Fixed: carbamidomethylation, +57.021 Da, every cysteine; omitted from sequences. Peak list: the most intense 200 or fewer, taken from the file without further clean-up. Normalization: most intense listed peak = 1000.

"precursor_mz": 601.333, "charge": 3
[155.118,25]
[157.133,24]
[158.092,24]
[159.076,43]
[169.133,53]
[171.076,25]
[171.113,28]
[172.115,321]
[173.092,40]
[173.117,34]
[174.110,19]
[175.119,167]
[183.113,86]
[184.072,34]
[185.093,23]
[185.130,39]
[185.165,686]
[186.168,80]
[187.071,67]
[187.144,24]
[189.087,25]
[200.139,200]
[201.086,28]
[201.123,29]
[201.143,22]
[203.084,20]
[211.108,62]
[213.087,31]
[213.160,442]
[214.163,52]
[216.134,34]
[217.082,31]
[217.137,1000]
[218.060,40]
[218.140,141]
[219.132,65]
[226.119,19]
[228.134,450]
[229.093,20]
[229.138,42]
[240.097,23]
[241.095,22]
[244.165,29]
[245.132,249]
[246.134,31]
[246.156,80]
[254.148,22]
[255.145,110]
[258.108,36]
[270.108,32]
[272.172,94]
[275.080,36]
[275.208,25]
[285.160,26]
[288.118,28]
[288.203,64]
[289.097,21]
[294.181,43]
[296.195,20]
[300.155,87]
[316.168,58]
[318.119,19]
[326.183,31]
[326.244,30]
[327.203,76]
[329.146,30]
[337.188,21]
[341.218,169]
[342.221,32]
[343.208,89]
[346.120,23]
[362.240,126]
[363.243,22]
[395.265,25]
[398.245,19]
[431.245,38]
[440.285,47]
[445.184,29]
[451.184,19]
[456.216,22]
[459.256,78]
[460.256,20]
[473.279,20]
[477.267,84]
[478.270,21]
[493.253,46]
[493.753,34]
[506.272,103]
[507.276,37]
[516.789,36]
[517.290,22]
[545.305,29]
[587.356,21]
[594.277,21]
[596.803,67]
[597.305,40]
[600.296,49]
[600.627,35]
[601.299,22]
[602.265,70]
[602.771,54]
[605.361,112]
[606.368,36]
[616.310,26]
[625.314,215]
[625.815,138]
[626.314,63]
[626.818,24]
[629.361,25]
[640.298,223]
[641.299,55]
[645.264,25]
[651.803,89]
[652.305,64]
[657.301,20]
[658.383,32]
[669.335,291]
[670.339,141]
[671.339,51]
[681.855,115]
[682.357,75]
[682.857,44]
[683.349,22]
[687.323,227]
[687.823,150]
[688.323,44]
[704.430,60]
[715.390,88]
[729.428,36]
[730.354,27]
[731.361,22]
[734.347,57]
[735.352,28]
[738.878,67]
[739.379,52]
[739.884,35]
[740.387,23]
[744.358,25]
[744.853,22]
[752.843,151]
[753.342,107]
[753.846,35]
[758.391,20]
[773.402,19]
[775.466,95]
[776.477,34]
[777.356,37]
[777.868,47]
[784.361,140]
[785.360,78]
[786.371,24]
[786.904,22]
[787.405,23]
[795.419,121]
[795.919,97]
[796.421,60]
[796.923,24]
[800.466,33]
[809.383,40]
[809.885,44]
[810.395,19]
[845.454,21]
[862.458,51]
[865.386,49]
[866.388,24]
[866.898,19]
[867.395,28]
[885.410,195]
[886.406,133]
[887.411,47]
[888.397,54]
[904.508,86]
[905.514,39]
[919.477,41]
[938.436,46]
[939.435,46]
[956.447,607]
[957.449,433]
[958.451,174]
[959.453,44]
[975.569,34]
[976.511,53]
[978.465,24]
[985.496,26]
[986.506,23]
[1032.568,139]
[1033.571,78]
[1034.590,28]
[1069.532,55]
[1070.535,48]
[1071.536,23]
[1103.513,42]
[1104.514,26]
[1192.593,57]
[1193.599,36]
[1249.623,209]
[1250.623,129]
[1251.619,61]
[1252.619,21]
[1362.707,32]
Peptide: IVLNIGCGAEAVKDSKK
Probability: 99%
Modifications: only the fixed ones
Elemental formula: C77H136N22O25S
Theoretical neutral mass: 1800.9768 Da
Intensity explained: 33%
Cleavages seen: 13 of 16
Source protein: Large ribosomal subunit protein uL5 (rplE, Q5LW46)
Stretches of unproven order: I1-V2, G8-A9
Fragment ions:
275.208,y2 +KK
362.240,y3 +S
477.267,y4 +D
605.361,y5 +K
704.430,y6 +V
775.466,y7 +A
904.508,y8 +E
1032.568,y10 +GA
516.789,y10++
1192.593,y11 +C
596.803,y11++
1249.623,y12 +G
625.314,y12++
1362.707,y13 +I
681.855,y13++
738.878,y14++ +N
795.419,y15++ +L
213.160,b2 +IV
326.244,b3 +L
440.285,b4 +N
459.256,y4-H2O
587.356,y5-H2O
294.181,y5-H2O++
616.310,y12-H2O++
786.904,y15-NH3++
185.165,a2
240.097,internal GAE-H2O
258.108,internal GAE
275.080,internal GCG
289.097,internal CGA
300.155,internal EAV
327.203,internal VLN
329.146,internal GAEA
341.218,internal LNI
346.120,internal GCGA
445.184,internal NIGC
186.168,a2 isotope
214.163,b2 isotope
342.221,internal LNI isotope
363.243,y3 isotope
460.256,y4-H2O isotope
478.270,y4 isotope
517.290,y10++ isotope
597.305,y11++ isotope
606.368,y5 isotope
625.815,y12++ isotope
626.314,y12++ 2nd isotope
626.818,y12++ 3rd isotope
682.357,y13++ isotope
682.857,y13++ 2nd isotope
739.379,y14++ isotope
739.884,y14++ 2nd isotope
740.387,y14++ 3rd isotope
787.405,y15-NH3++ isotope
795.919,y15++ isotope
796.421,y15++ 2nd isotope
796.923,y15++ 3rd isotope
905.514,y8 isotope
1033.571,y10 isotope
1193.599,y11 isotope
1250.623,y12 isotope
1251.619,y12 2nd isotope
1252.619,y12 3rd isotope
Likely interfering peptide: MIATDYYAPR (2+, m/z 600.79): y1 175.119, b2 245.132, y2 272.172, b3 316.168, y3 343.208, y4 506.272, y5 669.335, y6 784.361, y7 885.410, y8 956.447, y9 1069.532

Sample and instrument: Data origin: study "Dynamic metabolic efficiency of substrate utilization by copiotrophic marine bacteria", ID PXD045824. The study covers Alteromonas macleodii and Ruegeria pomeroyi DSS-3. Conditions of this sample: strain: DSS-3; material: cells; medium: glucose + acetate. Cleaved with trypsin. The peptides were measured on Orbitrap Fusion.